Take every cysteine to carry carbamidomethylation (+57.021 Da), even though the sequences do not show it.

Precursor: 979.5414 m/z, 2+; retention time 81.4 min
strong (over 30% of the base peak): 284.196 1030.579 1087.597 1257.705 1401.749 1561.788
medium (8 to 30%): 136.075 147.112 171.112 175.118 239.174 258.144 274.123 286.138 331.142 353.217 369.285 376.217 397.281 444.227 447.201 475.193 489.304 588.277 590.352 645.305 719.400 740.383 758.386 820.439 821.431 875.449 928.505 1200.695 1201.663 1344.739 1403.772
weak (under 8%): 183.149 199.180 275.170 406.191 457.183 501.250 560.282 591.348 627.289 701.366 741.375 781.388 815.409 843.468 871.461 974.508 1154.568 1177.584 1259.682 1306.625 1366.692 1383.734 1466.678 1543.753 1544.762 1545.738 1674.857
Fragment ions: 147.112 is y1+, 171.112 is b2+, 258.144 is y2-NH3+, 274.123 is internal-IC, 275.170 is y2+, 284.196 is b3+, 331.142 is internal-ICG, 369.285 is a4+, 376.217 is y3+, 397.281 is b4+, 444.227 is internal-GIIC, 489.304 is y4+, 590.352 is y5+, 701.366 is b7+, 719.400 is y6+, 740.383 is b8-H2O+, 758.386 is b8+, 781.388 is y15++, 820.439 is y7+, 871.461 is b9+, 928.505 is b10+, 1030.579 is y9+, 1087.597 is y10+, 1200.695 is y11+, 1257.705 is y12+, 1344.739 is y13+, 1383.734 is y14-H2O+, 1401.749 is y14+, 1543.753 is y15-H2O+, 1544.762 is y15-NH3+, 1561.788 is y15+, 1674.857 is y16+
Call: IGIICGSGLGPITETLTQK [90%]
Mods: only the fixed ones
Mass error: +6.6 ppm
Cleavages seen: 16 of 18
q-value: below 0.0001
Organism: Nasonia vitripennis
Observed mass: 1957.068 Da
Residues the ladder does not order: I1-G2, P11-I12

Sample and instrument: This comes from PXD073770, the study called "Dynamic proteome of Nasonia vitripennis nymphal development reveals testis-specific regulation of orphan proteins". The sample originates from Nasonia vitripennis. The peptides come from proteins digested with trypsin. The measurements were made on Q Exactive HF.